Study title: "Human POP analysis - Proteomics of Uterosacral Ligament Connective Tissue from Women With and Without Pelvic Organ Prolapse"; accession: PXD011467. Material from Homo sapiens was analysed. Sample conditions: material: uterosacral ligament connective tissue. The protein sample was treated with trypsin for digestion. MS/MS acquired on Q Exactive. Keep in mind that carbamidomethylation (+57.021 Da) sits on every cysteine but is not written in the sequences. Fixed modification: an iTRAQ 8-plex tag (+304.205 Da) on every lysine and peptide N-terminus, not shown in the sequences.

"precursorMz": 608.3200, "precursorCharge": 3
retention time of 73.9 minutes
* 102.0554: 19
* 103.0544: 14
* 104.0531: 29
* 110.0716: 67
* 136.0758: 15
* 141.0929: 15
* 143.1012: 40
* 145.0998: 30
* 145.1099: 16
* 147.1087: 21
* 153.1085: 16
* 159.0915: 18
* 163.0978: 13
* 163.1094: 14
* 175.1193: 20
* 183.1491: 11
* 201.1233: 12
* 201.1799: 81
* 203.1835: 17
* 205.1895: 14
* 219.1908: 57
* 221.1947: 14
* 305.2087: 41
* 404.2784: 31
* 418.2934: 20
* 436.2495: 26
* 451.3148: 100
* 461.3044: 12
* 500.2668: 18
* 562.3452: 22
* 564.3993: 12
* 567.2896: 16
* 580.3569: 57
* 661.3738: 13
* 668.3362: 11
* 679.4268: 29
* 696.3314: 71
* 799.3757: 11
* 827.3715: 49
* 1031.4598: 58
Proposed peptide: MMEMFGLVEK (confidence 90%)
Mods: only the fixed ones
Theoretical neutral mass: 1821.9652 Da
Matched intensity: 47%
Bond coverage: 8 of 9
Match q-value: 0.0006
Protein: Collagen alpha-1(XIV) chain (COL14A1, Q05707)
Protein's organism: Homo sapiens
Assigned peaks:
  451.3148 y1
  580.3569 y2
  679.4268 y3
  436.2495 b1
  567.2896 b2
  696.3314 b3
  827.3715 b4
  1031.4598 b6
  562.3452 y2-H2O
  668.3362 a3
  799.3757 a4
  102.0554 E immonium
  104.0531 M immonium
  305.2087 intact tag